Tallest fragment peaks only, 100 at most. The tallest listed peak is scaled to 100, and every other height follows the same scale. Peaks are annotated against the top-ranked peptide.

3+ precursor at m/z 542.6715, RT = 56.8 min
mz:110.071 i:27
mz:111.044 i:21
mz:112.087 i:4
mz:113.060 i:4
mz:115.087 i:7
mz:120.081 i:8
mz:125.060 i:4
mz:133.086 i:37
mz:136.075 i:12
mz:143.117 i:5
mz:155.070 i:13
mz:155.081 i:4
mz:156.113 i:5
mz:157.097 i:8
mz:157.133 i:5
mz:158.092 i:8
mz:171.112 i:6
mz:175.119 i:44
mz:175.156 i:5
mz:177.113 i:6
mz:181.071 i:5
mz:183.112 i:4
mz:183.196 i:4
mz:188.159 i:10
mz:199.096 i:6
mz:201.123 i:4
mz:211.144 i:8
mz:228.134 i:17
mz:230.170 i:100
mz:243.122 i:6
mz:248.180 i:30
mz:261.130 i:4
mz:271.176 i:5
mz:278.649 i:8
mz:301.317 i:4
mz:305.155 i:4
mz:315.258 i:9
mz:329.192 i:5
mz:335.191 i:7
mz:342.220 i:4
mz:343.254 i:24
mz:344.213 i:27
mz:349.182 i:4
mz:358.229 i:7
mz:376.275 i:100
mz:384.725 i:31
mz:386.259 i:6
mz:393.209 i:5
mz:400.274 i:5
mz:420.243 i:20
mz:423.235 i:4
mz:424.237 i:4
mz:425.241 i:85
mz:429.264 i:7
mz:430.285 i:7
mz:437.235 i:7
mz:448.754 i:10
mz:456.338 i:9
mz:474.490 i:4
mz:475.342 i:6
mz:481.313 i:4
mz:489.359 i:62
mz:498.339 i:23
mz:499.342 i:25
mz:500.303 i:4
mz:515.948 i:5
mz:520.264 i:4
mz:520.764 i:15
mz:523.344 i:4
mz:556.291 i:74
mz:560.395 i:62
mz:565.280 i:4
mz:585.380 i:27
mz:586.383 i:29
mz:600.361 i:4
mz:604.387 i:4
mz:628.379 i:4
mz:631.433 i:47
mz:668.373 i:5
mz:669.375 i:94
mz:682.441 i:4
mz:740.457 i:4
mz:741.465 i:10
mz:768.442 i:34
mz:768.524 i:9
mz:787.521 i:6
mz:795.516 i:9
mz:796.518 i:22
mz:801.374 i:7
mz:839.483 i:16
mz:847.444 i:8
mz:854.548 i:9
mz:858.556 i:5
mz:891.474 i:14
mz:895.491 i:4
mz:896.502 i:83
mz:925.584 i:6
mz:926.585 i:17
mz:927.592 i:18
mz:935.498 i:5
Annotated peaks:
  376.28 y1 +K[TMT6plex]
  489.36 y2 +L
  560.40 y3 +A
  631.43 y4 +A
  787.52 y6 +GV
  858.56 y7 +A
  344.21 b1 +[TMT6plex]-N
  556.29 b3 +PD
  669.38 b4 +I
  768.44 b5 +V
  839.48 b6 +A
  896.50 b7 +G
  424.24 b2-NH3
  228.13 internal VAG
  425.24 internal PDIV
  230.17 intact tag
First choice: [TMT6plex]-NPDIVAGVAALK[TMT6plex] - confident, 99%
Modifications: a TMT 6/10/11-plex tag on the N-terminus and a TMT 6/10/11-plex tag on K12 | Calculated monoisotopic mass: 1624.9918 Da | Explained intensity: 50% | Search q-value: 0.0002

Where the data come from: Protease used: trypsin.